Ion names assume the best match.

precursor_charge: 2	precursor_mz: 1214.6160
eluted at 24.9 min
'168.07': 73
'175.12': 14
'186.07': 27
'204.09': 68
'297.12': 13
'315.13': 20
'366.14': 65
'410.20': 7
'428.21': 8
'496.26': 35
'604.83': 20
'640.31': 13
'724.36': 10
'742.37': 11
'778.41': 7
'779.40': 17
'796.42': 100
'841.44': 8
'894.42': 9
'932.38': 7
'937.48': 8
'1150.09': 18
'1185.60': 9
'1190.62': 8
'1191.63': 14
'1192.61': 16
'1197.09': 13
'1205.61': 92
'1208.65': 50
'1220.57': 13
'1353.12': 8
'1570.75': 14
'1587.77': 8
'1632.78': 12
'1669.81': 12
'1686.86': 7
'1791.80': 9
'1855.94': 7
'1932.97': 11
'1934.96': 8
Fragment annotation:
  796.42 y7
  1205.61 precursor-H2O^2
  1208.65 y11
  496.26 y4
  604.83 y11^2
  315.13 b3
  1150.09 y21^2
  779.40 y7-NH3
  1570.75 y14-NH3
  1191.63 y11-NH3
  175.12 y1
  1220.57 b11
  297.12 b3-H2O
  1669.81 y15-NH3
  742.37 b7
  1932.97 b18
  724.36 b7-H2O
  894.42 y8-NH3
  841.44 b8
  1587.77 y14
  428.21 b4
  410.20 b4-H2O
  778.41 y7-H2O
  1686.86 y15
  1855.94 y17-NH3
Putative peptide: EGQIQSVVTYDLALDSGRPHSR
Confidence: 90%
Runners-up: none
Formula: C103H166N32O36
Matched intensity: 60%
Residues the ladder does not order: G2-Q3, Q5-V7, T9-D11, L12-D15, S16-R18, P19-S21

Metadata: Taxon: Homo sapiens. Experimental condition: material: extracellular vesicles from monocyte-derived macrophages. Digestion enzyme: trypsin. Fragmentation technique: HCD.